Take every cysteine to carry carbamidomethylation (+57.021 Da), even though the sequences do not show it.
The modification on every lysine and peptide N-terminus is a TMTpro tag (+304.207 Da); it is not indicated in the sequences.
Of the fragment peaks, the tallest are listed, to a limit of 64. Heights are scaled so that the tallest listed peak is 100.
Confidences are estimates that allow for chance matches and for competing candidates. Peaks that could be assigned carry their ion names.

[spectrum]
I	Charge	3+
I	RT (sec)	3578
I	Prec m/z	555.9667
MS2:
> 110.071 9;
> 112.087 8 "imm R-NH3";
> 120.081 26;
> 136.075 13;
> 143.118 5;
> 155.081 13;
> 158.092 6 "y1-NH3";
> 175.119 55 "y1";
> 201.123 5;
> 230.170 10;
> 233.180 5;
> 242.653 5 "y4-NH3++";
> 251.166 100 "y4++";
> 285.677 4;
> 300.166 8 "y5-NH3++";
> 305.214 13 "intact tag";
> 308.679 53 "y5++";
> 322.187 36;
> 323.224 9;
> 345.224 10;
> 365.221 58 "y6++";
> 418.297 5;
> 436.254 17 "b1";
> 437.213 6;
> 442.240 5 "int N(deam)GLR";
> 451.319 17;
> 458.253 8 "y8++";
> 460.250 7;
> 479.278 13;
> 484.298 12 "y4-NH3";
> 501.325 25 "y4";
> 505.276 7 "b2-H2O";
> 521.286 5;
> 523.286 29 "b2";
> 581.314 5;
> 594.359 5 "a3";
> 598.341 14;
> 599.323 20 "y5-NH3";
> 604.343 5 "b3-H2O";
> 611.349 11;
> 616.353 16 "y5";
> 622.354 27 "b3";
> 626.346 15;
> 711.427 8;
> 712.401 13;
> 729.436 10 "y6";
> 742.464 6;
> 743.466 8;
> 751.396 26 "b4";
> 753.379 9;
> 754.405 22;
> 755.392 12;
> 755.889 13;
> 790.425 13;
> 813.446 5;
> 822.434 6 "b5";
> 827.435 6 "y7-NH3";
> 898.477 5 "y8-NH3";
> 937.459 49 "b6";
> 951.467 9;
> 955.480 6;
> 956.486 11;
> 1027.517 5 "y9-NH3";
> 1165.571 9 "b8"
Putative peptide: MSVEADIN(deam)GLRR
How sure: very high
PTMs: deamidation on N8
Precursor error: -3.5 ppm
Backbone bonds with an ion: 9 of 11
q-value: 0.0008
Observed mass: 1664.878 Da

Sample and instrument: Organism: Homo sapiens. Digest: trypsin. Mass spectrometer Orbitrap Exploris 480, fragmentation HCD.